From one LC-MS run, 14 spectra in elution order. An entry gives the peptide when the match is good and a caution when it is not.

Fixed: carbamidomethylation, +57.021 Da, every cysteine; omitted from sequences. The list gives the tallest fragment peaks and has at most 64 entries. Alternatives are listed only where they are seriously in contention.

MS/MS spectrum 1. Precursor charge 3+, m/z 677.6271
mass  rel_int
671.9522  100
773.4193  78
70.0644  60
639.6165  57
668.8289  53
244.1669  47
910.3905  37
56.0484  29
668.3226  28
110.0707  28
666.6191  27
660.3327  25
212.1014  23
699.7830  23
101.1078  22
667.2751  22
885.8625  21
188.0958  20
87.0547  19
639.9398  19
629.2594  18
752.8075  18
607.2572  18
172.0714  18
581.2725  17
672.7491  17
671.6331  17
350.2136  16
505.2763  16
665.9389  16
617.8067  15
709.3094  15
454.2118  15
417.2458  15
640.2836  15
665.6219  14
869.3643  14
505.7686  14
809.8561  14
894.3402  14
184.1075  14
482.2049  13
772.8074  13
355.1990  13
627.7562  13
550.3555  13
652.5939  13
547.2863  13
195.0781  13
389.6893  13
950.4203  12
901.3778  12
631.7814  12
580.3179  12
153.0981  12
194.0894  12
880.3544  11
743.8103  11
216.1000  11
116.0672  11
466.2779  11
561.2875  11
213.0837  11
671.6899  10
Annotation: no assignments
Likeliest peptide: none found

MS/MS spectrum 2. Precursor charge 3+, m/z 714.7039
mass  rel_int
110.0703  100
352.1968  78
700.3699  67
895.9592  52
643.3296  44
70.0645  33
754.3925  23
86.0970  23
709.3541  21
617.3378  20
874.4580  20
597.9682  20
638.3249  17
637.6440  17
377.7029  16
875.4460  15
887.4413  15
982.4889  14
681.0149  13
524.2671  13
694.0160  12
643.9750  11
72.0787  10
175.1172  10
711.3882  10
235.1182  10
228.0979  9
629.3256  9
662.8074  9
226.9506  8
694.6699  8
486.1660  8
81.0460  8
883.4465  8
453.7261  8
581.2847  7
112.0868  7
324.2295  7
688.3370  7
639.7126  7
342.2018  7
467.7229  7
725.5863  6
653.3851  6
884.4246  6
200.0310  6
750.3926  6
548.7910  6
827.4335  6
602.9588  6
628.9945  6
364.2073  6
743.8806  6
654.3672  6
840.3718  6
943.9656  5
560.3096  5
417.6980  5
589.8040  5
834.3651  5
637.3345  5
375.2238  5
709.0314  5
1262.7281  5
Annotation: 175.1172 is y1, 560.3096 is y4, 617.3378 is y5, 754.3925 is y6, 377.7029 is y6++, 883.4465 is y7, 982.4889 is y8, 895.9592 is y16++, 643.3296 is y17+++, 352.1968 is b3, 467.7229 is b9++, 524.2671 is b10++, 887.4413 is y16-NH3++, 709.0314 is precursor-NH3+++, 235.1182 is int. HP, 324.2295 is int. PII, 342.2018 is int. IVE, 70.0645 is imm P, 72.0787 is imm V, 86.0970 is imm L/I, 110.0703 is imm H, 112.0868 is imm R-NH3
Likeliest peptide: TLHPEDGSPIIVEHGDK[Carbamyl]VR
Posterior probability: 0.80

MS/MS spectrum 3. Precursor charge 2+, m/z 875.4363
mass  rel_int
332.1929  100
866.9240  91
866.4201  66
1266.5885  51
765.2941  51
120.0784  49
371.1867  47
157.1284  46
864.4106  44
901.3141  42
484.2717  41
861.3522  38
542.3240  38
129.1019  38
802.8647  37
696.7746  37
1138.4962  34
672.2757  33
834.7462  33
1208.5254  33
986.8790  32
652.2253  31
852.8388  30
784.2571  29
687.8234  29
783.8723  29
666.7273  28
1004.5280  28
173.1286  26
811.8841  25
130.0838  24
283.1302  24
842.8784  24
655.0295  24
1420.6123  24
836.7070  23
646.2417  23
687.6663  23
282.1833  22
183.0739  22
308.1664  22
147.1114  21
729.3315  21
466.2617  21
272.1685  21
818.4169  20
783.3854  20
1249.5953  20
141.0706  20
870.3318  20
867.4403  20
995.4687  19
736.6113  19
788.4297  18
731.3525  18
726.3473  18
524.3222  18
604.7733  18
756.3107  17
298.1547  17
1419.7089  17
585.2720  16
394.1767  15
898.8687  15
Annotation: 147.1114 is y1, 332.1929 is y3, 542.3240 is y5, 1266.5885 is y12, 783.3854 is y15++, 371.1867 is b4, 484.2717 is b5, 1208.5254 is b12, 129.1019 is y1-H2O, 130.0838 is y1-NH3, 466.2617 is b5-H2O, 866.4201 is precursor-H2O++, 866.9240 is precursor-NH3++
Likeliest peptide: ALGEIGSEEATQPIANK, carrying a sodium ion in place of a proton (+21.982 Da) at an undetermined site
Posterior probability: 0.40

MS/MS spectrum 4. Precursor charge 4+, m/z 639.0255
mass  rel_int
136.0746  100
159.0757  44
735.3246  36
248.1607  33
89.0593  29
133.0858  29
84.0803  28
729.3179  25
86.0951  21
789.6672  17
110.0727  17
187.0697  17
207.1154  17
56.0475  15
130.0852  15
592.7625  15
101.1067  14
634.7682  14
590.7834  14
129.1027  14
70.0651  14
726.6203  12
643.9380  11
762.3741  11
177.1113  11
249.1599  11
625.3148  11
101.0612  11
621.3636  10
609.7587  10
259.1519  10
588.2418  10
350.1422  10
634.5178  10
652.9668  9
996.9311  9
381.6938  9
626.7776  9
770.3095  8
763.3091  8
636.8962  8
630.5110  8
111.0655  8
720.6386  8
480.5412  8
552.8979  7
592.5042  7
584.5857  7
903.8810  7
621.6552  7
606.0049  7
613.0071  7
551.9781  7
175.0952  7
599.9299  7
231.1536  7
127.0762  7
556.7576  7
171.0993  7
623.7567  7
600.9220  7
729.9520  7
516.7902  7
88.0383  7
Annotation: 248.1607 is y2, 625.3148 is y5, 762.3741 is y6, 381.6938 is y6++, 903.8810 is y15++, 735.3246 is y19+++, 789.6672 is y20+++, 592.5042 is y20++++, 187.0697 is b2, 129.1027 is y1-H2O, 130.0852 is y1-NH3, 729.3179 is b7-H2O, 88.0383 is a1, 159.0757 is a2, 634.5178 is precursor-H2O++++, 634.7682 is precursor-NH3++++, 70.0651 is imm P, 84.0803 is imm K-NH3, 86.0951 is imm L/I, 101.1067 is imm K, 110.0727 is imm H, 136.0746 is imm Y
Likeliest peptide: DAYPDKGNLEAGETYEHTFETK with a calcium ion in place of two protons (+37.947 Da); the site is not settled
Posterior probability: 0.40

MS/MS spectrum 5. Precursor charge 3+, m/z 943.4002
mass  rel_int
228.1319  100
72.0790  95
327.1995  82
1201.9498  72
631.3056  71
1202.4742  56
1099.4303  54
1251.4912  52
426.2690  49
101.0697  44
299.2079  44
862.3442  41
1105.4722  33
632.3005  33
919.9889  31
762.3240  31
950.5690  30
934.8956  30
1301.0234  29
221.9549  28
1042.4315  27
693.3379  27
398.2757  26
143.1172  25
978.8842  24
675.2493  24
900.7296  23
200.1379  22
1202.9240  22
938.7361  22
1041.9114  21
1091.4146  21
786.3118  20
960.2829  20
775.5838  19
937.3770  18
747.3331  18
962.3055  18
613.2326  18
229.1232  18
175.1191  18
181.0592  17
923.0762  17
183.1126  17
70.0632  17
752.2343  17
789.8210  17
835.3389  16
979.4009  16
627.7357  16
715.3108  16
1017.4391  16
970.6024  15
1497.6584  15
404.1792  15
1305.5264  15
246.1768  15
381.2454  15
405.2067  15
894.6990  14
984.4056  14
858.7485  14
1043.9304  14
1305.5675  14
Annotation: 175.1191 is y1, 405.2067 is y3, 631.3056 is y5, 1105.4722 is y9, 1305.5675 is y11, 1201.9498 is y22++, 1251.4912 is y23++, 1301.0234 is y24++, 228.1319 is b3, 327.1995 is b4, 426.2690 is b5, 101.0697 is a2, 200.1379 is a3, 299.2079 is a4, 398.2757 is a5, 937.3770 is precursor-H2O+++, 70.0632 is imm P, 72.0790 is imm V
Likeliest peptide: GAVVVSDDEGGSNAQVAEPFDDPETER and a calcium ion in place of two protons (+37.947 Da), position not fixed by the fragments
Posterior probability: 0.40

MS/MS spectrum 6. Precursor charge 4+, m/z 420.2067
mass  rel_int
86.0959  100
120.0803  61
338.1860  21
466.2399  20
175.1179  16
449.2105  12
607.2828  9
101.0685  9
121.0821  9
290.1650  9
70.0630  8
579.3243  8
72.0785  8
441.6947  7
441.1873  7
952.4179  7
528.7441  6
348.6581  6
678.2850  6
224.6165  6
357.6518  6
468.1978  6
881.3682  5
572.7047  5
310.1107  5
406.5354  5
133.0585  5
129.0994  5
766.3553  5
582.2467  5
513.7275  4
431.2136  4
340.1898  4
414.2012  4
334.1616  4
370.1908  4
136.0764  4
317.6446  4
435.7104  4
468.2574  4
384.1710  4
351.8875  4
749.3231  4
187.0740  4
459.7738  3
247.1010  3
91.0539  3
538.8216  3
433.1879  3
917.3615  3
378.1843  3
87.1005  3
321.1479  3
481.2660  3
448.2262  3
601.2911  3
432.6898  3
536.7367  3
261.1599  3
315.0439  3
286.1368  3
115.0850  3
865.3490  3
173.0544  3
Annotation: 175.1179 is y1, 338.1860 is y2, 466.2399 is y3, 579.3243 is y4, 290.1650 is y4++, 173.0544 is b2, 310.1107 is b3, 766.3553 is b7, 881.3682 is b8, 441.1873 is b8++, 952.4179 is b9, 449.2105 is y3-NH3, 448.2262 is y7-NH3++, 678.2850 is b6-NH3, 749.3231 is b7-NH3, 468.1978 is b9-NH3++, 261.1599 is int. FL, 286.1368 is int. DVA, 72.0785 is imm V, 86.0959 is imm L/I, 120.0803 is imm F, 136.0764 is imm Y, 87.1005 is imm L/I iso1, 121.0821 is imm F iso1
Likeliest peptide: DGHK[Carbamyl]DVADAFLQYR
Posterior probability: 0.85
Modified residues: carbamylation on K4
Elemental formula: C73H108N22O24
Precursor mass error: +4.2 ppm
Intensity explained: 64%
Protein's organism: Haloferax mediterranei
Order taken from the database: D1-G2, K4-A7

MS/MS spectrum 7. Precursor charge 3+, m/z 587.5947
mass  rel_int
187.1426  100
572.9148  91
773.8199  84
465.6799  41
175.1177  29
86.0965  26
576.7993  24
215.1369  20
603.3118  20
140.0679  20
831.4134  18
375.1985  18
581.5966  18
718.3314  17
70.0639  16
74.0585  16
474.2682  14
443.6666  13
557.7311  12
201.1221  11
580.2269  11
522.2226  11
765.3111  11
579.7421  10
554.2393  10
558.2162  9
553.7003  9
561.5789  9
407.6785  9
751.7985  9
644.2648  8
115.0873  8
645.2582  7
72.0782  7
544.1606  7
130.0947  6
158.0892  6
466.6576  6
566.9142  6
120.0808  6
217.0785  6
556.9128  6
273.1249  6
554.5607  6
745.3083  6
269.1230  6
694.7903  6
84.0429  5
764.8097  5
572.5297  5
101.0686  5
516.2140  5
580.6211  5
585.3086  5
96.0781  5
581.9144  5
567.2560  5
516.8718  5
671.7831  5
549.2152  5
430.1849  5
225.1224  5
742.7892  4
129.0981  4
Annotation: 175.1177 is y1, 375.1985 is y3, 474.2682 is y4, 603.3118 is y5, 718.3314 is y6, 831.4134 is y7, 671.7831 is y12++, 745.3083 is y13++, 773.8199 is y14++, 516.2140 is y14+++, 215.1369 is b2, 585.3086 is y5-H2O, 764.8097 is y14-H2O++, 765.3111 is y14-NH3++, 187.1426 is a2, 581.5966 is precursor-H2O+++, 581.9144 is precursor-NH3+++, 72.0782 is imm V, 74.0585 is imm T, 84.0429 is imm E-H2O, 86.0965 is imm L/I, 120.0808 is imm F
Likeliest peptide: TLGFATEGDIDEVAER with a calcium ion in place of two protons (+37.947 Da); the site is not settled
Posterior probability: 0.90
Protein's organism: Haloferax mediterranei

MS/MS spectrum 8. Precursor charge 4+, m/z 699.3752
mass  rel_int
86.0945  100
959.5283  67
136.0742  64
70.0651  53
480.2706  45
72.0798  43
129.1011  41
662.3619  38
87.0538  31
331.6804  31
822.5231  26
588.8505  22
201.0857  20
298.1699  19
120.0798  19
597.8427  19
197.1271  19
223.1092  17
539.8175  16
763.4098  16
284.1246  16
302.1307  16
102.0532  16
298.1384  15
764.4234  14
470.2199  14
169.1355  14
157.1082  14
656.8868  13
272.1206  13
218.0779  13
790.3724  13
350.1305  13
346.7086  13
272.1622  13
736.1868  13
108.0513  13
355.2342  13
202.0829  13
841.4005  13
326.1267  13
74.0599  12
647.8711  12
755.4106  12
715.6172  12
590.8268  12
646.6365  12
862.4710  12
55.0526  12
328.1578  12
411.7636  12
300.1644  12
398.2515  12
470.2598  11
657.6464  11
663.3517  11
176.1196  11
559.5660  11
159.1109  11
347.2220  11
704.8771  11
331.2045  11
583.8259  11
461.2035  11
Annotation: no assignments
Likeliest peptide: none found

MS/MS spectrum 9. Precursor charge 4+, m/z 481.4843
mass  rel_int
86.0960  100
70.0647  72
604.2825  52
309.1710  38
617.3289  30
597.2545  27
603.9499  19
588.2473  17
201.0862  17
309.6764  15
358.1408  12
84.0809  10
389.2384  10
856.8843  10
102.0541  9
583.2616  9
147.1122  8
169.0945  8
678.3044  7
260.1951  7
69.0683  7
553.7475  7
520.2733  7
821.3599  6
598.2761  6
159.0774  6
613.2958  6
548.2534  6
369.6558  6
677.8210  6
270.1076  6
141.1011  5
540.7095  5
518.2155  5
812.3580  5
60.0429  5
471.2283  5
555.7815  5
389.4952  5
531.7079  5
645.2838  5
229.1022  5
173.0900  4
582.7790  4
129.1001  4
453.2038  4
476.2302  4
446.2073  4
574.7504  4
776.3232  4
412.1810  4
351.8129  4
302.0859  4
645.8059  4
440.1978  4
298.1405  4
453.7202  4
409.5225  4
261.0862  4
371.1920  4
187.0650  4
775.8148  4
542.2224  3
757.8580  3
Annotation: 147.1122 is y1, 260.1951 is y2, 389.2384 is y3, 520.2733 is y4, 617.3289 is y5, 309.1710 is y5++, 613.2958 is y11++, 677.8210 is y12++, 821.3599 is y15++, 856.8843 is y16++, 129.1001 is y1-H2O, 604.2825 is y11-H2O++, 812.3580 is y15-H2O++, 141.1011 is int. PA-CO, 159.0774 is int. SA, 169.0945 is int. PA, 173.0900 is int. AE-CO, 201.0862 is int. AE, 298.1405 is int. PAE, 358.1408 is int. PME, 471.2283 is int. LPME, 60.0429 is imm S, 70.0647 is imm P, 84.0809 is imm K-NH3, 86.0960 is imm L/I, 102.0541 is imm E
Likeliest peptide: IPAESAEDLAASLPMEIK with a calcium ion in place of two protons (+37.947 Da); the site is not settled
Posterior probability: 0.90
Protein's organism: Haloferax mediterranei

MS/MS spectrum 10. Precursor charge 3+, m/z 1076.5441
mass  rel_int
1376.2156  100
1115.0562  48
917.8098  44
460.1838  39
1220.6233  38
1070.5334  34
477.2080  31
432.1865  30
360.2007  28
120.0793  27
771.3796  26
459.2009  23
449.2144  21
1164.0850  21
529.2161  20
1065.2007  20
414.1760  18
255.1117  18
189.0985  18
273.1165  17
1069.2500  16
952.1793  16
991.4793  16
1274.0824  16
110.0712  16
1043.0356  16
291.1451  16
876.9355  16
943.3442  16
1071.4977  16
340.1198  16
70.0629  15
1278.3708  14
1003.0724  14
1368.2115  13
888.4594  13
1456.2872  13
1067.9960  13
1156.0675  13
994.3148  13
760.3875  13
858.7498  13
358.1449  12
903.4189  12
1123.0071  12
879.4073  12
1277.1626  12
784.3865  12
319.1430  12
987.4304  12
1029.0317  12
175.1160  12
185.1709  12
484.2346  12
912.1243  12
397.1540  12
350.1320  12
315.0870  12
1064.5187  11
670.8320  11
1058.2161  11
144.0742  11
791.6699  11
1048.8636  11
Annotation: 175.1160 is y1, 360.2007 is y3, 760.3875 is y7, 888.4594 is y8, 1164.0850 is y21++, 1220.6233 is y22++, 1277.1626 is y23++, 1376.2156 is y25++, 319.1430 is b3, 477.2080 is b5, 358.1449 is b4-H2O, 459.2009 is b5-H2O, 460.1838 is b5-NH3, 771.3796 is b8-NH3, 291.1451 is a3, 449.2144 is a5, 1070.5334 is precursor-H2O+++, 273.1165 is int. NGT, 70.0629 is imm P, 120.0793 is imm F
Likeliest peptide: GFNGTPTILVN[Deamidated]GEQVKPTWDAIQTAVENAR
Posterior probability: 0.65
Close rivals: GFNGTPTILVNGEQ[Deamidated]VKPTWDAIQTAVENAR [0.20]
The fragments leave the site open.
Protein's organism: Haloferax mediterranei

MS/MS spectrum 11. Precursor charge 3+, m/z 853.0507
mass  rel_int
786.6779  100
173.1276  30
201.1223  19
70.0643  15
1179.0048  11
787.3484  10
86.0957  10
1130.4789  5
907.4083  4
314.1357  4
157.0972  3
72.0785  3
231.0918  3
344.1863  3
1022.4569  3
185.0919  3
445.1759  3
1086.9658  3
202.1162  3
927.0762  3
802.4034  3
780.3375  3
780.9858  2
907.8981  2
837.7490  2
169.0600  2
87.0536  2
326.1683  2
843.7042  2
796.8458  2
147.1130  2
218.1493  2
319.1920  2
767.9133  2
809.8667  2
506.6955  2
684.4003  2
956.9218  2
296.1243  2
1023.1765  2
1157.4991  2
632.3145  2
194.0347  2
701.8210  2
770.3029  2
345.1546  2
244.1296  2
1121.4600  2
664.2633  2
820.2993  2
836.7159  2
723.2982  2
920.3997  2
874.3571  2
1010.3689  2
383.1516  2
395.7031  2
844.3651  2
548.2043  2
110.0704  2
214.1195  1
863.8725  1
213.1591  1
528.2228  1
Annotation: 147.1130 is y1, 218.1493 is y2, 319.1920 is y3, 863.8725 is y15++, 956.9218 is y17++, 1086.9658 is y19++, 1130.4789 is y20++, 1179.0048 is y21++, 201.1223 is b2, 173.1276 is a2, 296.1243 is int. PSE-H2O, 314.1357 is int. PSE, 445.1759 is int. PSEM, 70.0643 is imm P, 72.0785 is imm V, 86.0957 is imm L/I
Likeliest peptide: SLPSEMVSTIEDEYFQASVSTAK, carrying a calcium ion in place of two protons (+37.947 Da) at an undetermined site
Posterior probability: 0.40

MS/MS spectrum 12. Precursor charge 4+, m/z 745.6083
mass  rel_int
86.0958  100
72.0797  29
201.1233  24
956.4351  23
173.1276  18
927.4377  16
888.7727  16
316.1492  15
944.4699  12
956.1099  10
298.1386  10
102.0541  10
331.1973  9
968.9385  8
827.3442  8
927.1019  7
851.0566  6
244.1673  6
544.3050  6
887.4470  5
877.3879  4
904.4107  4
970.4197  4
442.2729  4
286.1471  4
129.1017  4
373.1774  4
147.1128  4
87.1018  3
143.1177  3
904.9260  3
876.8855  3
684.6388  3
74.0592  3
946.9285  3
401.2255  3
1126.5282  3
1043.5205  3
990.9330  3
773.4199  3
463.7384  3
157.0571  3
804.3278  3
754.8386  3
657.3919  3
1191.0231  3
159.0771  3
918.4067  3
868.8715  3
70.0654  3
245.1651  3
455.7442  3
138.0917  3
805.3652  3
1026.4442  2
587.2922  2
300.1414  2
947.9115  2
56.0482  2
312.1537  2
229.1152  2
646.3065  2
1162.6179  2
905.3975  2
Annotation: 147.1128 is y1, 74.0592 is y1++, 244.1673 is y2, 331.1973 is y3, 544.3050 is y5, 657.3919 is y6, 887.4470 is y8, 944.4699 is y9, 1043.5205 is y10, 827.3442 is y16++, 876.8855 is y17++, 990.9330 is y19++, 1026.4442 is y20++, 1126.5282 is y22++, 1191.0231 is y23++, 201.1233 is b2, 316.1492 is b3, 129.1017 is y1-H2O, 927.4377 is y9-NH3, 463.7384 is y9-H2O++, 298.1386 is b3-H2O, 173.1276 is a2, 70.0654 is imm P, 72.0797 is imm V, 86.0958 is imm L/I, 102.0541 is imm E, 877.3879 is y17++ iso1
Likeliest peptide: LSDIGIETVADLVGADAEEVGDDINVSPK with a calcium ion in place of two protons (+37.947 Da); the site is not settled
Posterior probability: 0.90
Protein's organism: Haloferax mediterranei

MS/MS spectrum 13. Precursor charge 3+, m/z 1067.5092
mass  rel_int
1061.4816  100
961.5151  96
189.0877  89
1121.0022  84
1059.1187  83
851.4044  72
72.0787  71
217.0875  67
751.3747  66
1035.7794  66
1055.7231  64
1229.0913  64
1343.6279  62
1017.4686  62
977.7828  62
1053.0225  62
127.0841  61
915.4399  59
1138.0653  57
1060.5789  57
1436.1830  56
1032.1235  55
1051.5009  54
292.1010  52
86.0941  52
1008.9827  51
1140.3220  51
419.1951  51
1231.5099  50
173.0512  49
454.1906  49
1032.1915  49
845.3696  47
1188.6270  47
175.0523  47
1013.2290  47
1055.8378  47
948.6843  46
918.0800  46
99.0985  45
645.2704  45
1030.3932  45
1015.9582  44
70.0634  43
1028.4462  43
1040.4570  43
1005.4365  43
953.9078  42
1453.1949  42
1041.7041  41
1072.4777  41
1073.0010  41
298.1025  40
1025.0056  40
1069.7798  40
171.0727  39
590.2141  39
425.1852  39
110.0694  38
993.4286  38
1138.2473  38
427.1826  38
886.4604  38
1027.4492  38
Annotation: 751.3747 is y7, 961.5151 is y9, 1060.5789 is y10, 1188.6270 is y11, 1229.0913 is y23++, 1436.1830 is y27++, 645.2704 is b6, 427.1826 is b4-H2O, 189.0877 is a2, 70.0634 is imm P, 72.0787 is imm V, 86.0941 is imm L/I
Likeliest peptide: SEIDEAVEAIETLETGSTVQVPLGGDAYLR + a calcium ion in place of two protons (+37.947 Da) (site open)
Posterior probability: 0.40

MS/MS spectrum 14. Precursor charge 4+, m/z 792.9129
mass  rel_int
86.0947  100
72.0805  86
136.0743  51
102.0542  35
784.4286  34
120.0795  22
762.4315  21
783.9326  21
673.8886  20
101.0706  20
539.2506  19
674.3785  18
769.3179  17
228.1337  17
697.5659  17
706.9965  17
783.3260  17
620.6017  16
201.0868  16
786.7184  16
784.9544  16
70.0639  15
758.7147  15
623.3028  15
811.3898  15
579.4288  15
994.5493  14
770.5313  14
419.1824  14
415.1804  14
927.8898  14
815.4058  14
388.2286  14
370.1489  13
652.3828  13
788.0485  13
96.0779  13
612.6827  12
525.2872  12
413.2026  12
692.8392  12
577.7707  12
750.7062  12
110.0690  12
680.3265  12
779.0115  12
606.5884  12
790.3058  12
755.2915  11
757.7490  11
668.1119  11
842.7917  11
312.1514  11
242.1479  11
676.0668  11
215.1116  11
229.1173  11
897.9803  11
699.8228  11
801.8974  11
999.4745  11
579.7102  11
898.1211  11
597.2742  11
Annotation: 388.2286 is y4, 525.2872 is y5, 994.5493 is y9, 673.8886 is y13++, 783.9326 is y15++, 897.9803 is y17++, 815.4058 is b8, 215.1116 is y2-NH3, 415.1804 is int. AVED, 70.0639 is imm P, 72.0805 is imm V, 86.0947 is imm L/I, 101.0706 is imm Q, 102.0542 is imm E, 110.0690 is imm H, 136.0743 is imm Y, 784.4286 is y15++ iso1
Likeliest peptide: LASSVEEVMEAVEDIGYPAAIK[Carbamyl]AQVHVGGR
Posterior probability: 0.35

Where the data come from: Species sampled: Haloferax mediterranei ATCC 33500. Recorded for this sample: strain: R-4 (ATCC 33500); material: membrane fraction (detergent micelles); genotype: wild type; treatment: anaerobic with 50 mM nitrate (denitrifying); time: 6 days anaerobic incubation; medium: 20% salt water with 0.5% yeast extract; extract: Triton X-100 solubilised membrane proteins; method: reversed-phase peptide LC, positive ESI QTOF, Auto MS/MS. Enzymatic digestion was performed using trypsin. Fragmentation | CID.